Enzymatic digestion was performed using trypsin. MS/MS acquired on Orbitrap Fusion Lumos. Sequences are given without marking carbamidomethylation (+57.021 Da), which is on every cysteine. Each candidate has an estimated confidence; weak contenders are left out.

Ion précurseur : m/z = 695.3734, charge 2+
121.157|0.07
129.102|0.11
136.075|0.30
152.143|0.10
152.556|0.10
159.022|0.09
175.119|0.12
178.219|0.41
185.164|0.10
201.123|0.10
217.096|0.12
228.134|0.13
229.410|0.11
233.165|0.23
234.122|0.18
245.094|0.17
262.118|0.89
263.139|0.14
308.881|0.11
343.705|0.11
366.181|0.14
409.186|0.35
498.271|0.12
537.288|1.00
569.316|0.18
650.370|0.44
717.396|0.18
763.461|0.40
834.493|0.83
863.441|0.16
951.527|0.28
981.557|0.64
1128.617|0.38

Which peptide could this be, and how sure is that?
FNFFALLPHQR (prob. 99%)

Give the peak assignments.
537.29 = y4, 262.12 = b2, 834.49 = y7, 981.56 = y8, 650.37 = y5, 763.46 = y6, 409.19 = b3, 234.12 = a2, 245.09 = b2-NH3, 366.18 = int. FFA, 175.12 = y1

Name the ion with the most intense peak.
m/z 537.288 is identified as y4, representing the last 4 residues (PHQR), charge 1+.

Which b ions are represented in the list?
b2 and b3.

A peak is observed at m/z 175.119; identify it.
At m/z 175.119 the ion is y1, which denotes the last residue (R), charge 1+.